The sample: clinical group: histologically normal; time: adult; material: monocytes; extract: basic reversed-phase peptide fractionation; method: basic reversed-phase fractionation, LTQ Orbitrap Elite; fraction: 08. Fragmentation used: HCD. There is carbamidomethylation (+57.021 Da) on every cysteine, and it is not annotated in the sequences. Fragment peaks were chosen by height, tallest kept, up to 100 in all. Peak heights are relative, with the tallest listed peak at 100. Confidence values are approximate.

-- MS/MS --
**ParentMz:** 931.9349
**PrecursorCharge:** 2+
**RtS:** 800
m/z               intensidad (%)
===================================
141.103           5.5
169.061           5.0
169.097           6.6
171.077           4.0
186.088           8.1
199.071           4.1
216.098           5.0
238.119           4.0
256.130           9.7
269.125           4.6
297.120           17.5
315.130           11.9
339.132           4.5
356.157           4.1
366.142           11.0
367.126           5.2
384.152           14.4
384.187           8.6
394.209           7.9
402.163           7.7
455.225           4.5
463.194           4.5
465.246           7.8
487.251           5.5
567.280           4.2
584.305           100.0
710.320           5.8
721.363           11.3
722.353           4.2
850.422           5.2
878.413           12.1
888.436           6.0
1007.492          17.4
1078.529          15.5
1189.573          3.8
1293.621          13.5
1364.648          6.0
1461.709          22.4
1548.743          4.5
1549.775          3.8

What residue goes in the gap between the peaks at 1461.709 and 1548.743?
A difference of 87.034 is observed; it matches serine (S), residue mass 87.032.

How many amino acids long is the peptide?
It contains 19 residues.

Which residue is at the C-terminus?
Threonine, written T.

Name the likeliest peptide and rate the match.
* EGQSPASQAGTQHPPAQAT, 99%

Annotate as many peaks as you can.
487.251 -> y5 | 584.305 -> y6 | 721.363 -> y7 | 1007.492 -> y10 | 1078.529 -> y11 | 1293.621 -> y13 | 1364.648 -> y14 | 1461.709 -> y15 | 1548.743 -> y16 | 315.130 -> b3 | 402.163 -> b4 | 567.280 -> y6-NH3 | 722.353 -> y15-H2O²⁺ | 169.061 -> b2-H2O | 297.120 -> b3-H2O | 384.152 -> b4-H2O | 141.103 -> PA-CO internal | 169.097 -> PA internal | 186.088 -> GQ internal | 216.098 -> QS internal | 238.119 -> SPA-H2O internal | 256.130 -> SPA internal | 384.187 -> QSPA internal | 394.209 -> PPAQ internal | 455.225 -> PASQA internal | 465.246 -> PPAQA internal

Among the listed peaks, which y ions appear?
y5, y6, y7, y10, y11, y13, y14, y15 and y16.

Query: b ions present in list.
b3 and b4.

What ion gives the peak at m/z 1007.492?
That's y10 at m/z 1007.492, in other words the last 10 residues (GTQHPPAQAT), charge 1+.

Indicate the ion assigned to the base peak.
That peak, m/z 584.305, is y6: the last 6 residues (PPAQAT), charge 1+.